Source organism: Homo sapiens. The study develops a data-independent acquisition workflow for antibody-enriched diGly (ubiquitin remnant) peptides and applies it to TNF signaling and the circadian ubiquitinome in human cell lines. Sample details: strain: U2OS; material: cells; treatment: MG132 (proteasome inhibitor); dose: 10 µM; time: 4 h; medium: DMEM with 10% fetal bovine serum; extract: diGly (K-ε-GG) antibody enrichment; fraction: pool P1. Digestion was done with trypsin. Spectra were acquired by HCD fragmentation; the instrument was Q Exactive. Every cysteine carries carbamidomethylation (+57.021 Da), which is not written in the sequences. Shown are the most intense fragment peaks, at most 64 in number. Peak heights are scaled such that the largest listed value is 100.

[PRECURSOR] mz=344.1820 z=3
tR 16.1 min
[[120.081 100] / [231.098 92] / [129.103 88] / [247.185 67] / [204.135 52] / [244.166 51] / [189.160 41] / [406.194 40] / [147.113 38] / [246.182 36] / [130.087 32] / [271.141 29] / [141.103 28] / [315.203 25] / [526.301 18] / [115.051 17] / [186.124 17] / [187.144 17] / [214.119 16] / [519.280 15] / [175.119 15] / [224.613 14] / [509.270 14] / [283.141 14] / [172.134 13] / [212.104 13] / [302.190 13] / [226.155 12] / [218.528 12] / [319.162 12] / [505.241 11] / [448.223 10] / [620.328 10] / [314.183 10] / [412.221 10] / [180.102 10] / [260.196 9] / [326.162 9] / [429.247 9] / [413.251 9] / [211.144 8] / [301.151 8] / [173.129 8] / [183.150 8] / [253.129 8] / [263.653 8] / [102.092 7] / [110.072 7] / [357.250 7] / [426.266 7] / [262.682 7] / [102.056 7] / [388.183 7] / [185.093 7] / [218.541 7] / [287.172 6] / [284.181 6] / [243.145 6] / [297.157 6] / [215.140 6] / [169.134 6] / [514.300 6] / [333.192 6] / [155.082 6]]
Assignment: FK(gg)DPNAPK, probability 99%
Modified residues: a diglycine remnant of ubiquitin on K2 | Explained intensity: 35% | Bonds covered: 5 of 7 | Neutral mass: 1029.524 Da | Order not shown by the fragments: F1-D3
Ion assignments: 120.081 = immonium F | 129.103 = y1-H2O | 244.166 = y2 | 147.113 = y1 | 130.087 = y1-NH3 | 315.203 = y3 | 526.301 = y5 | 509.270 = y5-NH3 | 283.141 = internal PNA | 226.155 = y2-H2O | 505.241 = b3 | 412.221 = y4-NH3 | 429.247 = y4 | 263.653 = y5^2